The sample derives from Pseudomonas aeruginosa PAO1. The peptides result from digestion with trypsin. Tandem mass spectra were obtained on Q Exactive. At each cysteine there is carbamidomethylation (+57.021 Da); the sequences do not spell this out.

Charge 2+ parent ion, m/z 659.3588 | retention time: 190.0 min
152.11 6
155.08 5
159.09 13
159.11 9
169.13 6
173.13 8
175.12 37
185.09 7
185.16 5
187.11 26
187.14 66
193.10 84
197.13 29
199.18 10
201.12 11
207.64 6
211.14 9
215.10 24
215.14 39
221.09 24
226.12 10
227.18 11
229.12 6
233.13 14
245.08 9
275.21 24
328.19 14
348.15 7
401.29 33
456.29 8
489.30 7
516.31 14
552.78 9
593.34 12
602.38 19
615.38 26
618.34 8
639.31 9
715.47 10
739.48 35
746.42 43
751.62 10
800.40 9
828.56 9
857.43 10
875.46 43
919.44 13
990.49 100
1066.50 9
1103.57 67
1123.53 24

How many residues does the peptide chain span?
A total of 11 residues.

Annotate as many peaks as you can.
y1 at 175.12, int(VD-CO) at 187.11, a2 at 187.14, b2-H2O at 197.13, int(LI-CO) at 199.18, int(ID-CO) at 201.12, int(VD) at 215.10, b2 at 215.14, int(LI) at 227.18, int(ID) at 229.12, int(DE) at 245.08, int(VDL) at 328.19, y3 at 401.29, y4 at 516.31, y5 at 615.38, y6 at 746.42, y7 at 875.46, y8 at 990.49, y9 at 1103.57

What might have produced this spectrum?
#1 LTIDEMVDLIR, probability 99%

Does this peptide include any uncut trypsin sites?
Zero.

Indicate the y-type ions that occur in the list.
y1, y3, y4, y5, y6, y7, y8 and y9.

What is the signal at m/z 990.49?
For m/z 990.49, the assignment is y8: the last 8 residues (DEMVDLIR), charge 1+.

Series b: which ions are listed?
b2.